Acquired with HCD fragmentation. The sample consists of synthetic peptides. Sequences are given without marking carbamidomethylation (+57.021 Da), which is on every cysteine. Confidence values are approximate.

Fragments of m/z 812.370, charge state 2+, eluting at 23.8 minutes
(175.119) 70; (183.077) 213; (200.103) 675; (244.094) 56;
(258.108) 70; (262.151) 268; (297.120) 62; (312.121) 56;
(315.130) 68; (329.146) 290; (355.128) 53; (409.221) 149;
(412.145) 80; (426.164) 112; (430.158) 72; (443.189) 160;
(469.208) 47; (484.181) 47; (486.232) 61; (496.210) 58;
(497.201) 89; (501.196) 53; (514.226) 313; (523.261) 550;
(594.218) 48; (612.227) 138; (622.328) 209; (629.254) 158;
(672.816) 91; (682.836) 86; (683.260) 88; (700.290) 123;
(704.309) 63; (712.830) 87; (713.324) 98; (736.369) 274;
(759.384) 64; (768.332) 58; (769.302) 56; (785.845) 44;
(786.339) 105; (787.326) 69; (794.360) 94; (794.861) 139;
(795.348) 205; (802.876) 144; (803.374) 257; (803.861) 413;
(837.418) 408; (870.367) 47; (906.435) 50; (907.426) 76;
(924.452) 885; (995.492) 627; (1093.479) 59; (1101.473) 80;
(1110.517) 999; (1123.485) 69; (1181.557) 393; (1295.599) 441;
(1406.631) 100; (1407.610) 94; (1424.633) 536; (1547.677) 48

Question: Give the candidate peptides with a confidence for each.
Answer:
- AQENADASTNVNFSR (confident)

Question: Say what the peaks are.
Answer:
- 1110.517: y10
- 924.452: y8
- 200.103: b2
- 995.492: y9
- 523.261: y4
- 1424.633: y13
- 1295.599: y12
- 803.861: precursor-NH3²⁺
- 837.418: y7
- 1181.557: y11
- 514.226: b5
- 329.146: b3
- 736.369: y6
- 262.151: y2
- 803.374: precursor-H2O²⁺
- 183.077: b2-NH3
- 622.328: y5
- 443.189: b4
- 629.254: b6
- 409.221: y3
- 612.227: b6-NH3
- 700.290: b7
- 426.164: b4-NH3
- 1406.631: y13-H2O
- 1407.610: y13-NH3
- 497.201: b5-NH3
- 683.260: b7-NH3
- 712.830: y13²⁺
- 1101.473: b11
- 907.426: y8-NH3
- 430.158: internal ENAD
- 258.108: internal QE
- 175.119: y1
- 787.326: b8
- 315.130: internal ENA
- 704.309: y13-NH3²⁺
- 297.120: internal ENA-H2O
- 486.232: a5
- 1093.479: y10-NH3
- 496.210: b5-H2O
- 768.332: y14-NH3²⁺
- 769.302: b8-H2O
- 244.094: internal EN
- 312.121: b3-NH3
- 906.435: y8-H2O
- 870.367: b9-H2O

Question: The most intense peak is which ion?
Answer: m/z 1110.517: y10, the last 10 residues (DASTNVNFSR), charge 1+.

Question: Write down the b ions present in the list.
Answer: b2, b3, b4, b5, b6, b7, b8 and b11.

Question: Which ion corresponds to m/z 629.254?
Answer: Ion b6 is the peak at m/z 629.254: the first 6 residues (AQENAD), charge 1+.